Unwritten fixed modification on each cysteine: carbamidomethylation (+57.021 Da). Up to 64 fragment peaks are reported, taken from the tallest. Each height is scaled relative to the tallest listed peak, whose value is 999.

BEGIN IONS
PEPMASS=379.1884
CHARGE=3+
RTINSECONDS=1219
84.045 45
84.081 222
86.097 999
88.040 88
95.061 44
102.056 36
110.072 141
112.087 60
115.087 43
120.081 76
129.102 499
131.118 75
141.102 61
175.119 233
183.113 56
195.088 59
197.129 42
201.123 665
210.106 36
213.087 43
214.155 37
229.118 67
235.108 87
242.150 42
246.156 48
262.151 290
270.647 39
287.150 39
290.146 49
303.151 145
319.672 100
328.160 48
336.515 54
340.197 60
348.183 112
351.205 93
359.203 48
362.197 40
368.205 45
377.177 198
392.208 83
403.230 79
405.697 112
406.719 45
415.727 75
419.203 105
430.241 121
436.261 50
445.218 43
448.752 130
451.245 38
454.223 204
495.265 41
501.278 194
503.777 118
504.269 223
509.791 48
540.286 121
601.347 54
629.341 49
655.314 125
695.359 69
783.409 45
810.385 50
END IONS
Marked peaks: imm. L/I (86.097) | a1 (88.040) | imm. H (110.072) | imm. R-17 (112.087) | y1 (175.119) | internal GH (195.088) | a2 (201.123) | internal PD (213.087) | b2 (229.118) | y9^3+ (303.151) | y6^2+ (319.672) | y7^2+ (348.183) | y3 (359.203) | y8^2+ (405.697) | y4 (430.241) | y9-18^2+ (445.218) | y9^2+ (454.223) | y5 (501.278) | y7 (695.359) | y8 (810.385)
Best candidate: DLPDGHAASPR
Posterior probability: 99%
Other candidates: none
Modified residues: none | Formula: C47H74N16O17 | Calculated monoisotopic mass: 1134.5418 Da | Matched intensity: 48% | Bond coverage: 8 of 10 | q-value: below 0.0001 | Taxon: Homo sapiens
Another precursor seems to contribute: IQLKDHIDR (3+), giving b2 (242.150) | y2 (290.146) | y3 (403.230) | y4 (540.286) | y5 (655.314) | y6 (783.409)

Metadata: Species in the dataset: Homo sapiens and Mus musculus. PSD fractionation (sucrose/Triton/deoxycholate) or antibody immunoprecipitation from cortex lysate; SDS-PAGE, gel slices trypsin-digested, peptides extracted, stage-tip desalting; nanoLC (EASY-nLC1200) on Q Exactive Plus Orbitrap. Proteolytic enzyme: trypsin. Fragmentation method: HCD.